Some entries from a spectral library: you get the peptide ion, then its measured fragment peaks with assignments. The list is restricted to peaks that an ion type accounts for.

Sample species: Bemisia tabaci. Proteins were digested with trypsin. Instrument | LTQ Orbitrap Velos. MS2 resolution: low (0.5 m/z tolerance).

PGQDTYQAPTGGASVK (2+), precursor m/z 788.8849
(283.37,8) b3
(398.39,30) b4
(399.42,3) b4 isotope
(481.26,10) b5-H2O
(499.25,4) b5
(518.25,10) y6
(619.31,6) y7
(644.17,9) b6-H2O
(662.17,7) b6
(698.30,6) y8-H2O
(716.41,100) y8
(717.37,26) y8 isotope
(769.38,10) y9-H2O
(780.06,49) p-H2O 2+
(843.27,9) b8-H2O
(844.29,10) b8-NH3
(861.29,29) b8
(862.40,10) b8 isotope
(897.42,4) y10-H2O
(898.40,18) y10-NH3
(899.35,6) y10-NH3 isotope
(915.41,30) y10
(916.46,11) y10 isotope
(1078.38,29) y11
(1079.46,16) y11 isotope
(1179.42,30) y12
(1180.41,16) y12 isotope
(1244.35,4) b13
(1294.41,8) y13
(1295.38,7) y13 isotope
(1430.42,3) b15
Confidence in the match: 0.99